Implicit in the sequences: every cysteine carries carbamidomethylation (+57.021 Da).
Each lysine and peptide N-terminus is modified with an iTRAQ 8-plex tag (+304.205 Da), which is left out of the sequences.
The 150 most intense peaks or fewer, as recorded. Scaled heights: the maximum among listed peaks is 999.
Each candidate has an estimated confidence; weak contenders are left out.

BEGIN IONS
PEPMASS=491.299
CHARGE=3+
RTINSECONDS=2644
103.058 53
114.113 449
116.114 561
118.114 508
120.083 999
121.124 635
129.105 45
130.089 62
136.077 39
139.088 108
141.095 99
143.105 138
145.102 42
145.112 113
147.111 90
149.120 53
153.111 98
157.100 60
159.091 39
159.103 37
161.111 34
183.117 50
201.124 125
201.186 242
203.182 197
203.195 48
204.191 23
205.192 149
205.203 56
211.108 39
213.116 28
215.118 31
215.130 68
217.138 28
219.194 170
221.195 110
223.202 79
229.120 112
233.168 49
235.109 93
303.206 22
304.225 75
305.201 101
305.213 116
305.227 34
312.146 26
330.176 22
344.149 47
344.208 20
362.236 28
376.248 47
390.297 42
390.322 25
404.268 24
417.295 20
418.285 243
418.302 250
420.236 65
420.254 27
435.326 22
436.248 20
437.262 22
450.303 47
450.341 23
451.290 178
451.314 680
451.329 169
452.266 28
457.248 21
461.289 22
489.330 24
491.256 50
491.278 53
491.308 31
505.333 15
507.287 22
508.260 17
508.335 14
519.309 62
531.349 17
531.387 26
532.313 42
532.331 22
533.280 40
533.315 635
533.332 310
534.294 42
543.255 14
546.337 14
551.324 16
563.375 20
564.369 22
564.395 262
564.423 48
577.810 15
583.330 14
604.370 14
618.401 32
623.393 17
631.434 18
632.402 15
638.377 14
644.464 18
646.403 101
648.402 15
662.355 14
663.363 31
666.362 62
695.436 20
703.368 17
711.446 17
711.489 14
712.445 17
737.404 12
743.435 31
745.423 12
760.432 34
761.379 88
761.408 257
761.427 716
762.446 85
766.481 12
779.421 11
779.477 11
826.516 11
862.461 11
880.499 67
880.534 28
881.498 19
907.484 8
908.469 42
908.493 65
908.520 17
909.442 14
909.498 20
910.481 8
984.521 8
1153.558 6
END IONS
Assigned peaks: tag reporter (114.113) | tag reporter (116.114) | tag reporter (118.114) | a1 (390.297) | y1 (451.314) | y5-H2O^2+ (461.289) | b2 (533.315) | y2 (564.395) | a3 (618.401) | b3 (646.403) | b4 (761.427) | a5 (880.499) | a5 13C (881.498) | b5 (908.493) | b5 13C (909.498)
Peptide call: LDLDFLK (prob. 0.99)
Molecular formula: C55[13C]14H114N14[15N]2O18; Share of listed intensity explained: 34%; Bonds covered: 5 of 6; Stretches of unproven order: L1-D2

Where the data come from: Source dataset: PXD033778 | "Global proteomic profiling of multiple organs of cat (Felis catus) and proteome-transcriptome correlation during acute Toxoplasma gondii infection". The sample was taken from Felis catus. Sample details: time: 7 days post-infection. Digest: trypsin. Which instrument? TripleTOF 5600.